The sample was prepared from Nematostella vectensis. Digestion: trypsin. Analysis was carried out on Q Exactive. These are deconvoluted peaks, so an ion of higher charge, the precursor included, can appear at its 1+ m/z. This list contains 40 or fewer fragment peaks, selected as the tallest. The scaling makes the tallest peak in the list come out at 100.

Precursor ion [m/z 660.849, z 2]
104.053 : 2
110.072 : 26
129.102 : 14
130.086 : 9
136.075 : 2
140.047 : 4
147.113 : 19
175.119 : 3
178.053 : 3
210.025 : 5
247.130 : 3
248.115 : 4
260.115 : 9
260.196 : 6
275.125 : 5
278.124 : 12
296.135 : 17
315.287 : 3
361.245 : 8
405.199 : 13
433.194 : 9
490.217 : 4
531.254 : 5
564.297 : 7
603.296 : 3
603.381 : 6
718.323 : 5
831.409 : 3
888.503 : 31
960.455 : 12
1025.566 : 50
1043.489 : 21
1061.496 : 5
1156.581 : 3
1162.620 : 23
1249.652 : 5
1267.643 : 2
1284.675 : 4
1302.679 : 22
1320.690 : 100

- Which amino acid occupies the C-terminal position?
  Lysine (K)

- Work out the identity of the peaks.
  110.072 [imm(H)], 129.102 [y1-H2O], 130.086 [y1-NH3], 147.113 [y1], 247.130 [int. HH-CO], 260.196 [y2], 275.125 [int. HH], 278.124 [b3-H2O], 296.135 [b3], 361.245 [y3], 405.199 [a4], 433.194 [b4], 490.217 [b5], 531.254 [b10²⁺], 603.296 [b6], 718.323 [b7], 831.409 [b8], 888.503 [y8], 960.455 [b9], 1025.566 [y9], 1043.489 [b10-H2O], 1061.496 [b10], 1156.581 [b11-H2O], 1162.620 [y10], 1249.652 [y11], 1320.690 [precursor]

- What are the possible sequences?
  * ASHHGIDLETIK: almost certain

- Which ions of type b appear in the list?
  b3, b4, b5, b6, b7, b8, b9 and b10.

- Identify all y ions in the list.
  y1, y2, y3, y8, y9, y10 and y11.